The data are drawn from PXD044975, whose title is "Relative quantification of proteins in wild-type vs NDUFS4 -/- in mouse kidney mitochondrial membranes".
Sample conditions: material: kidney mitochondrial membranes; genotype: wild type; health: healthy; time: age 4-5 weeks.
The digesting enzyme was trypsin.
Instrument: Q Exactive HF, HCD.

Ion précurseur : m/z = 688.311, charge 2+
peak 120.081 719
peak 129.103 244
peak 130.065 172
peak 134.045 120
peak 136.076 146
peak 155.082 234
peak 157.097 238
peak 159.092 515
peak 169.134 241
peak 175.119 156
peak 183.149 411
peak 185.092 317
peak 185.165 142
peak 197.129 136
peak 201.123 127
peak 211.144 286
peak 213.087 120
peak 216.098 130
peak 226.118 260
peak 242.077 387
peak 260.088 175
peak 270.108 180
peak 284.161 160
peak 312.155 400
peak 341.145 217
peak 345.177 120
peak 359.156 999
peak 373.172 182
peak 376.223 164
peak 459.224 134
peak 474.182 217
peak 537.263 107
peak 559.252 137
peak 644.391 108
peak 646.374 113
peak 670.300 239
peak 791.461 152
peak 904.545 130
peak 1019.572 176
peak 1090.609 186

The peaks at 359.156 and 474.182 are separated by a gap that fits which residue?
Observed 115.026, residue mass 115.027, matched to aspartate (D).

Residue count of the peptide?
Peptide length = 13 residues.

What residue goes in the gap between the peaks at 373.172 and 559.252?
A difference of 186.080 is observed; it matches tryptophan (W), residue mass 186.079.

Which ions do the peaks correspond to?
134.05 y1 +D | 359.16 y4 +PGA | 474.18 y5 +D | 670.30 y7 +PV | 260.09 b3 +DSG | 373.17 b4 +L | 559.25 b5 +W | 341.15 y4-H2O | 242.08 b3-H2O | 345.18 a4 | 155.08 internal PG | 169.13 internal PV-CO | 185.09 internal DP-CO | 197.13 internal PV | 213.09 internal DP | 226.12 internal PGA | 270.11 internal DPG | 312.16 internal PVD | 459.22 internal FPVD | 537.26 internal PVDPGA | 120.08 immonium F | 159.09 immonium W

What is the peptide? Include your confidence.
1) DSGLWFPVDPGAD (99%)